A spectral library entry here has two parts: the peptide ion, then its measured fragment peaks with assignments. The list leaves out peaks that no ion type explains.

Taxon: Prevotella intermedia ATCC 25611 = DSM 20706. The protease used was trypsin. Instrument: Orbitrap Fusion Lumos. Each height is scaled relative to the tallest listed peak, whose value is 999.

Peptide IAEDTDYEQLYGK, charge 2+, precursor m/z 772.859
101.071 35 imm. Q
102.055 67 imm. E
129.102 155 y1-H2O
130.086 49 y1-NH3
136.075 221 imm. Y
147.113 156 y1
157.133 820 a2
173.092 119 internal AE-CO
185.128 999 b2
186.123 121 y2-H2O
189.087 44 internal DT-CO
199.071 62 internal DT-H2O
201.087 246 internal AE
204.134 554 y2
217.082 90 internal DT
227.066 67 internal ED-H2O
240.098 42 internal EQ-H2O
245.077 111 internal ED
258.108 49 internal EQ
293.112 48 internal YE
314.171 107 b3
316.113 145 internal AED
332.107 53 internal DTD
367.197 637 y3
371.191 45 internal EQL
408.140 72 internal DYE
417.161 73 internal AEDT
421.172 95 internal YEQ
429.198 69 b4
480.281 351 y4
536.200 56 internal DYEQ
591.314 107 y5-NH3
608.341 221 y5
720.361 46 y6-NH3
737.382 290 y6
900.445 341 y7
1015.473 288 y8
1065.439 97 b9
1116.519 297 y9
1231.545 321 y10
1232.548 358 y10 isotope
1360.588 330 y11
1361.591 336 y11 isotope
1431.625 193 y12
1432.629 248 y12 isotope
Confidence: 99%